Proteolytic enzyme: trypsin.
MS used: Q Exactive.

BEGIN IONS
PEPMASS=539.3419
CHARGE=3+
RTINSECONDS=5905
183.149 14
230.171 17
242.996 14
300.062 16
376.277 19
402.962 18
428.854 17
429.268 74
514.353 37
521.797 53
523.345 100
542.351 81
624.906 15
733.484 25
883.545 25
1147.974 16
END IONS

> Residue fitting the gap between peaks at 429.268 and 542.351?
The separation is 113.083, consistent with leucine or isoleucine (L/I) at residue mass 113.084.

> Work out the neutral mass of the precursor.
Mass (neutral) 1615.004 Da, computed as (m/z − 1.00728) × 3.

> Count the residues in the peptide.
10 residues.

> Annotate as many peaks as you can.
y(1) 376.277, y(2) 523.345, y(4) 733.484, b(2) 429.268, b(3) 542.351, b(6) 883.545, a(3) 514.353, whole tag 230.171

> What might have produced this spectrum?
(tmt)-AQLILDPIFK(tmt) (prob. 99%)

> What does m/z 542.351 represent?
m/z 542.351 is b(3): the first 3 residues (AQL), charge 1+.